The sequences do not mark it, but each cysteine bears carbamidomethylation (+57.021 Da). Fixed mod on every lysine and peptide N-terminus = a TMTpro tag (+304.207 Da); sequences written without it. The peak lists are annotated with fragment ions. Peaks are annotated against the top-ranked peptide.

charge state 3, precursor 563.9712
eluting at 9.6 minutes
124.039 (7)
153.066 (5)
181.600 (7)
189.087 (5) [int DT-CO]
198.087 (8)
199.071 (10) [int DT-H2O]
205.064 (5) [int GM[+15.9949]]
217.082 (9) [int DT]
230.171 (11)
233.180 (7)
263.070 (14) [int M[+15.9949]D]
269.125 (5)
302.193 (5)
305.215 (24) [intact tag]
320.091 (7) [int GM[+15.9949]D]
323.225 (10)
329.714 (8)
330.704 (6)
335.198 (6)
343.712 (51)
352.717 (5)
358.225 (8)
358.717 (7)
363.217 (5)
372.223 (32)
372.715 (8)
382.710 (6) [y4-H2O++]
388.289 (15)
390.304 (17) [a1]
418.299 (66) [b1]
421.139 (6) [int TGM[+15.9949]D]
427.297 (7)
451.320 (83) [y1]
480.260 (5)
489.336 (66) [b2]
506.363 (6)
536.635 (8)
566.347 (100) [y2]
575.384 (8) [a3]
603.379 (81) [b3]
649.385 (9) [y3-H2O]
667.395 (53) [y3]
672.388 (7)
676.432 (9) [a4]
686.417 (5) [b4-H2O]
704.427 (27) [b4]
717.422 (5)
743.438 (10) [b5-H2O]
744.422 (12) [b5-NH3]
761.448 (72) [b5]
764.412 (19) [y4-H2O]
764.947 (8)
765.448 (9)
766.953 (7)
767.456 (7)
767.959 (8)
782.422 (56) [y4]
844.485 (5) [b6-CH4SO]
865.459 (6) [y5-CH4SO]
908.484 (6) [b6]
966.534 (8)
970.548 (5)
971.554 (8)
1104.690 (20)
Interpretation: IANTGM[+15.9949]DTDK (99%)
Modified residues: oxidation on M6; Molecular formula: C58[13C]14H122N14[15N]4O25S; Mass error: +1.0 ppm; Explained intensity: 70%; Species: Mus musculus; Precursor neutral mass: 1688.892 Da; Stretches of unproven order: none

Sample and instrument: Sample species: Mus musculus. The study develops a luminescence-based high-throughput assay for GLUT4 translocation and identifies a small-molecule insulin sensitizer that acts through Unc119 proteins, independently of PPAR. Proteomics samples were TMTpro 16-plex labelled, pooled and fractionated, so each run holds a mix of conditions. Sample conditions: multiplex: pooled TMTpro-16plex channels of mixed experimental conditions. Digestion: trypsin. Which instrument and fragmentation? Orbitrap Eclipse and HCD.